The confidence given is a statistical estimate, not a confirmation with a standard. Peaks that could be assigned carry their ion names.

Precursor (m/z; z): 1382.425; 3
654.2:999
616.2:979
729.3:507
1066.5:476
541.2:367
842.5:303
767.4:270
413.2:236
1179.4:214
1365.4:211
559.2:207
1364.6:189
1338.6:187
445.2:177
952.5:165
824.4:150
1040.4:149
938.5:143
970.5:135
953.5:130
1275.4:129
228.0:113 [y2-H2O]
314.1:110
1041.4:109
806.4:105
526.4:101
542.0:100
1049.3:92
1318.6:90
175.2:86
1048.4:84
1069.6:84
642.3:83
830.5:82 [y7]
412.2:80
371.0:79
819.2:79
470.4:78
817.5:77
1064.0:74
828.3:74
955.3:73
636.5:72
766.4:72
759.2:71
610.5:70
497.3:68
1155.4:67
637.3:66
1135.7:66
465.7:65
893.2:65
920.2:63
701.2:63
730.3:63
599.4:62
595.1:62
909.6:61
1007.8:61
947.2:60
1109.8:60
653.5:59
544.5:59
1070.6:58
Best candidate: VC[+57.0215]SGGIVGLGETVTDRAGLLLQLANLPTPPESVPINM[+15.9949]LVK (15%) / [+42.0106]-M[+15.9949]FLIILIKSLIIGGLVGVGVGAGAARMFHAPTTQGM[+15.9949]GAFR (15%) / [+42.0106]-MFLIILIKSLIIGGLVGVGVGAGAARM[+15.9949]FHAPTTQGM[+15.9949]GAFR (10%) / VTRQVIRC[+57.0215]ELALHPTQLLALVEEALTSLPHQPEQVR (5%)

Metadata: For digestion, trypsin was used. Measured on Orbitrap Fusion Lumos. Fragments were measured at unit resolution, so match them within 0.5 m/z.